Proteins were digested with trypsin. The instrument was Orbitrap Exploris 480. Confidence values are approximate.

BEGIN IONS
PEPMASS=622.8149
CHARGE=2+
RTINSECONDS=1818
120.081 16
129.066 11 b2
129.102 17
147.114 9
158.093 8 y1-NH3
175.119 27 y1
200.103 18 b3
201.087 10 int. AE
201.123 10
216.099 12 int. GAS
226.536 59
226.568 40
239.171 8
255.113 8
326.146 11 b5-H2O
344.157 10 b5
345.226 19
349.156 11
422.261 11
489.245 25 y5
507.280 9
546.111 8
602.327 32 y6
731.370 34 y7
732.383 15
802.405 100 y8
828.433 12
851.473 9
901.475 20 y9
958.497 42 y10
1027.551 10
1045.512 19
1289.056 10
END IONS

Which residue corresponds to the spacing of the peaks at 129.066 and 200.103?
Observed 71.037, residue mass 71.037, matched to alanine (A).

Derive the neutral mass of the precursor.
1243.615 Da [(m/z − 1.00728) × 2].

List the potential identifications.
1) AGASGVAELGEAGR [confident]

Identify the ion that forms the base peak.
m/z 802.405 represents y8, namely the last 8 residues (AELGEAGR), charge 1+.

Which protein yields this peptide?
DUF2264 domain-containing protein (FOMPIDRAFT_1061956, S8E1K3, Fomitopsis schrenkii), residues 552 to 565.

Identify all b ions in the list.
b2, b3 and b5.